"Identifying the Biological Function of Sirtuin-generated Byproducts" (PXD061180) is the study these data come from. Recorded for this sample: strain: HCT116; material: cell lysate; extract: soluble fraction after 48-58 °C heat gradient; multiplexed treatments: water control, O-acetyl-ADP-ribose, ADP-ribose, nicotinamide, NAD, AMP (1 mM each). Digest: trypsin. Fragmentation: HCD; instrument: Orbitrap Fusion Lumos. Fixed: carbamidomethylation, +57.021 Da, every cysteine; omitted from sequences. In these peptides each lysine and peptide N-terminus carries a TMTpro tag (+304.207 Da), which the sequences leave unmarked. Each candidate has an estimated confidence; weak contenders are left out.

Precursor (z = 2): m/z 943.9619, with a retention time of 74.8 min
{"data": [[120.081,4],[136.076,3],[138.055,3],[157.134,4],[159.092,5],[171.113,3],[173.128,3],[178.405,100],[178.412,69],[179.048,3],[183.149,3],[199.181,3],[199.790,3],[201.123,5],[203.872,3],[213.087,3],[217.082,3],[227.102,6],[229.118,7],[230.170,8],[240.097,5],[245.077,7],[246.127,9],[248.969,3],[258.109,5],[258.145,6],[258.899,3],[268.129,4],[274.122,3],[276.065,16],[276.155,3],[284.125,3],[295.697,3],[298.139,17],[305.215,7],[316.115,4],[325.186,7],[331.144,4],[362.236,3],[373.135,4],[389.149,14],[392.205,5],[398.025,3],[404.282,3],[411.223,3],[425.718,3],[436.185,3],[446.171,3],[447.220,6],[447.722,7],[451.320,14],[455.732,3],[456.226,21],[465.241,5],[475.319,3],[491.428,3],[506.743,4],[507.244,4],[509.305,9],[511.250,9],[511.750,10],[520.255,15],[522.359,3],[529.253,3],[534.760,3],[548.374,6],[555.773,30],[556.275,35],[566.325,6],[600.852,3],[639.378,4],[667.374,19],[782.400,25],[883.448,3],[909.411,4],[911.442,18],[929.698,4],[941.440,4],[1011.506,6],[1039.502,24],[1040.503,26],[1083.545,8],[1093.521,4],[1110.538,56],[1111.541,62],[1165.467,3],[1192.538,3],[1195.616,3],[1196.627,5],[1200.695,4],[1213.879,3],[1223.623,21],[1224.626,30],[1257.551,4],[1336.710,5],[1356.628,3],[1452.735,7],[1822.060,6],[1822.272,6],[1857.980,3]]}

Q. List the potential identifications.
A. {"GFGTDEQAIIDCLGS": "99%"}

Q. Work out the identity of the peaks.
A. 120.081 imm(F), 258.145 y3-H2O, 276.155 y3, 305.215 whole tag, 331.144 CLG internal, 362.236 b1, 373.135 DEQ internal, 389.149 IDC internal, 436.185 y4, 446.171 DCLG internal, 509.305 b2, 566.325 b3, 639.378 a4, 667.374 b4, 782.400 b5, 883.448 a6, 911.442 b6, 1011.506 a7, 1039.502 b7, 1040.503 b7+i, 1093.521 b8-NH3, 1110.538 b8, 1111.541 b8+i, 1223.623 b9, 1224.626 b9+i, 1336.710 b10

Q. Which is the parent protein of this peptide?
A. Annexin A11 (ANXA11, P50995), residues 215 to 229.

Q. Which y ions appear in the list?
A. y3 and y4.